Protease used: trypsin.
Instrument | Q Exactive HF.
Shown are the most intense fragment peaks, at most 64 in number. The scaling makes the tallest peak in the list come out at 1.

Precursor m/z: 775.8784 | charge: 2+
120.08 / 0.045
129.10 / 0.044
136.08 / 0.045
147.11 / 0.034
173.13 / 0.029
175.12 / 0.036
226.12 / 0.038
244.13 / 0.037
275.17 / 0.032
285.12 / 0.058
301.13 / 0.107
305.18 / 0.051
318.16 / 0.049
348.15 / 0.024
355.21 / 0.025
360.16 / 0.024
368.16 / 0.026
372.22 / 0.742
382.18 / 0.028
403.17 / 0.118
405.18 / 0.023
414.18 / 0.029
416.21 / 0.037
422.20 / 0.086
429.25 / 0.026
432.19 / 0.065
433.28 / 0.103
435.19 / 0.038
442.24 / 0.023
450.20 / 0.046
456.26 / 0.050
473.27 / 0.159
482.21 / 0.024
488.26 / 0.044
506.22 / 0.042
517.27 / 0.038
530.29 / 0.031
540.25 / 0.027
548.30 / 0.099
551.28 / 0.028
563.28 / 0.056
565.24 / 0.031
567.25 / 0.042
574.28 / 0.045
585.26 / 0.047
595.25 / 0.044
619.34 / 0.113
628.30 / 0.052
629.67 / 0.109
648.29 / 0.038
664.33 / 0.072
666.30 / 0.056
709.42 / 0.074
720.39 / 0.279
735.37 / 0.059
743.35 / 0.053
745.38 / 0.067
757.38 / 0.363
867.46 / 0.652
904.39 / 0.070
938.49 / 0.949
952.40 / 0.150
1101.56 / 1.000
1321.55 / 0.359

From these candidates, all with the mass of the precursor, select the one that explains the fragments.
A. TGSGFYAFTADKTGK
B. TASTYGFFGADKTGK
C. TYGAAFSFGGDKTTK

Answer: A
Matching the b and y ions to the spectrum gives 11 for A, 5 for B and 1 for C.

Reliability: 0.99
Annotated peaks: 1101.56: y10, 938.49: y9, 867.46: y8, 720.39: y7, 619.34: y6, 433.28: y4, 548.30: y5, 422.20: a5, 432.19: b5-H2O, 285.12: b4-H2O, 305.18: y3, 450.20: b5, 120.08: imm(F), 136.08: imm(Y), 129.10: y1-H2O, 595.25: b6-H2O, 416.21: internal TADK, 244.13: internal DK, 147.11: y1, 530.29: y5-H2O, 551.28: y10++, 382.18: internal FYA, 368.16: internal GFY